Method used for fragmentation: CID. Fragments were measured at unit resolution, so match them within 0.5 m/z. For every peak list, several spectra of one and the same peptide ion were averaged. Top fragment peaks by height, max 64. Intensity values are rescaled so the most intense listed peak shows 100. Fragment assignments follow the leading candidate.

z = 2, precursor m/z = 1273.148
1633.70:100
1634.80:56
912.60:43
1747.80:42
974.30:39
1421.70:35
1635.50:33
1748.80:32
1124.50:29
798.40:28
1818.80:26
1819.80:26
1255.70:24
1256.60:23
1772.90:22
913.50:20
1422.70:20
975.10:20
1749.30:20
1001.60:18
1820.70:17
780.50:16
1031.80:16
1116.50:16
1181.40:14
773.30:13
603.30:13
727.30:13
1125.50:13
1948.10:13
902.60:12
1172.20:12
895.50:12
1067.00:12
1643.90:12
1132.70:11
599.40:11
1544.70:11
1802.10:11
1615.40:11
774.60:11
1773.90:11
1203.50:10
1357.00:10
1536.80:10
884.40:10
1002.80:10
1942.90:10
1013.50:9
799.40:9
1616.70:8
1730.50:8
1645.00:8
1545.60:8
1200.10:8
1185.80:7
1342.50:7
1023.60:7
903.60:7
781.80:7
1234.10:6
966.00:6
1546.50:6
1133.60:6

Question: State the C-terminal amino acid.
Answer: Lysine, symbol K.

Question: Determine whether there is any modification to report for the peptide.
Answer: No modification to report.

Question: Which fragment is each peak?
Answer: 603.30 [y5], 773.30 [y7], 902.60 [y8], 1001.60 [y9], 1132.70 [y10], 1203.50 [y11], 1421.70 [y13], 1536.80 [y14], 1633.70 [y15], 1747.80 [y16], 1818.80 [y17], 974.30 [y18++], 1031.80 [y19++], 1067.00 [y20++], 1116.50 [y21++], 1181.40 [y22++], 599.40 [b6], 727.30 [b7], 798.40 [b8], 912.60 [b9], 1124.50 [b11], 1255.70 [b12], 1342.50 [b13], 1544.70 [b15], 1643.90 [b16], 1772.90 [b17], 1942.90 [b19], 1200.10 [b23++], 1185.80 [y11-H2O], 1616.70 [y15-NH3], 1172.20 [y22-H2O++], 780.50 [b8-H2O], 895.50 [b9-NH3], 884.40 [a9 or y8-H2O], 799.40 [b8 isotope], 903.60 [y8 isotope], 913.50 [b9 isotope], 1125.50 [b11 isotope], 1133.60 [y10 isotope], 1256.60 [b12 isotope], 1422.70 [y13 isotope], 1545.60 [b15 isotope], 1634.80 [y15 isotope], 1645.00 [b16 isotope], 1748.80 [y16 isotope], 1773.90 [b17 isotope], 1819.80 [y17 isotope]

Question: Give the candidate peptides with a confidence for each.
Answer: ALEVADKANPDMSAMVEGIELTLK
Certainty: 99%

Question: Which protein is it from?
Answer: Protein GrpE (grpE, P09372), residues 105 to 128.

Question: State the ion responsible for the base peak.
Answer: That's y15 at m/z 1633.70, in other words the last 15 residues (PDMSAMVEGIELTLK), charge 1+.

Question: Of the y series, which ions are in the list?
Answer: y5, y7, y8, y9, y10, y11, y13, y14, y15, y16, y17, y18, y19, y20, y21 and y22.